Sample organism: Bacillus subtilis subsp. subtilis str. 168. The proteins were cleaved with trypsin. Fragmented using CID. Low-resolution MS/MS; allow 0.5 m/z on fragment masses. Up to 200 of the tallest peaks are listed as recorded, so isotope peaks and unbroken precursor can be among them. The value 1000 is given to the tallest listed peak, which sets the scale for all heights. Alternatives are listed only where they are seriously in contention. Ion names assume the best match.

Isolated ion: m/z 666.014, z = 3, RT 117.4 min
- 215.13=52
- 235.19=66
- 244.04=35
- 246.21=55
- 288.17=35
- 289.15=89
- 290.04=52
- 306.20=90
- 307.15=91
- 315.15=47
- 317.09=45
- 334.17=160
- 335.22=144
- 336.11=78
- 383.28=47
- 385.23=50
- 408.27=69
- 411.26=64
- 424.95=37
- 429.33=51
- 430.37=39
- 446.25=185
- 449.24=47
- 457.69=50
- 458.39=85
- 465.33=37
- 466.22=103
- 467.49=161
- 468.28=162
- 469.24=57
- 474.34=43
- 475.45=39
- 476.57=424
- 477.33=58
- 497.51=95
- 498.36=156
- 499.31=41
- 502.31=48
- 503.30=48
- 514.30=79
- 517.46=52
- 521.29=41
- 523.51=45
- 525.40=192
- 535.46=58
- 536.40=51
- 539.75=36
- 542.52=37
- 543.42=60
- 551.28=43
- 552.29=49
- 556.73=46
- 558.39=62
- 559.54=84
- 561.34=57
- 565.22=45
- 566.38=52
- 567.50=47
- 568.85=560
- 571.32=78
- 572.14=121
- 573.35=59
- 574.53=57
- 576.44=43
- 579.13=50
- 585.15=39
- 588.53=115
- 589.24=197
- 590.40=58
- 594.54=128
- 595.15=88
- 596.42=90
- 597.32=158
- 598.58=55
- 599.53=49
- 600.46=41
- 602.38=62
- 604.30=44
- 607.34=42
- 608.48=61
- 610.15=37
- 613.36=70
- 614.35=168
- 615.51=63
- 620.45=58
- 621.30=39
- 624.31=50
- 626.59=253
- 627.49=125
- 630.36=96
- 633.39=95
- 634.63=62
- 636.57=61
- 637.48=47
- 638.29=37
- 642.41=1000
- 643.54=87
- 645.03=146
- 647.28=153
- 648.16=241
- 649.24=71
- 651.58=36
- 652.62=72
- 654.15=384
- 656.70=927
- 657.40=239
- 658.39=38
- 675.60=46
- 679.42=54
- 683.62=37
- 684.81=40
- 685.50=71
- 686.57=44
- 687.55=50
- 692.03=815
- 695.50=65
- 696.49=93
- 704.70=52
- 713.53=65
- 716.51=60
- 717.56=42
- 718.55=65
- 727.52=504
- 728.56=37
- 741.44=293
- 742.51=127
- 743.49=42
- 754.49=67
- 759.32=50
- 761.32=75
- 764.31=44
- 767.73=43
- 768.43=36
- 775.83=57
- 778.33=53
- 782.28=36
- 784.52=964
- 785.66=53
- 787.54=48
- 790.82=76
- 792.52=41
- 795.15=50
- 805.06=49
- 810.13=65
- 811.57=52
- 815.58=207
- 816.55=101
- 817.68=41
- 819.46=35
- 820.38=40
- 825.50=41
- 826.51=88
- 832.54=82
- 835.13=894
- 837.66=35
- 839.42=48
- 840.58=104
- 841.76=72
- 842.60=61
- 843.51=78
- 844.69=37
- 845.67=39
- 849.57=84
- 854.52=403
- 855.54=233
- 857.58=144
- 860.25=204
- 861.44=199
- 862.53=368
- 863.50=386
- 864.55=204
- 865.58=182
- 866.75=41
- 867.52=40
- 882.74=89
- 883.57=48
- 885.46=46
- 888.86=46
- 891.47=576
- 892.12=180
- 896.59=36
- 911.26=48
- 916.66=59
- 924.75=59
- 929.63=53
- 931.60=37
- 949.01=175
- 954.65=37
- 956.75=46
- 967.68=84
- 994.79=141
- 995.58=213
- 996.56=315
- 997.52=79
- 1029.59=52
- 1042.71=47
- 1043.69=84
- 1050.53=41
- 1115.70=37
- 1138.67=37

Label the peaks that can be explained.
y4: 458.39
y5 +L: 571.32
y7 +PF: 815.58
y10++ +SPH: 568.85
y11++ +F: 642.41
y12++ +V: 692.03
y13++ +A: 727.52
y14++ +N: 784.52
y15++ +T: 835.13
y16++ +L: 891.47
y17++ +D: 949.01
b2 +VD: 215.13
b4 +LT: 429.33
b6 +NA: 614.35
b8 +VF: 860.25
b6-NH3: 597.32
y9++ or b5-H2O: 525.40
b6 isotope: 615.51
y7 isotope: 816.55

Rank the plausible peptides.
VDLTNAVFSPHPFLPGER
Est. probability: 99%

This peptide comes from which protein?
Plipastatin synthase subunit E (ppsE, O31827), residues 828 to 845.

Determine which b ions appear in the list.
b2, b4, b6 and b8.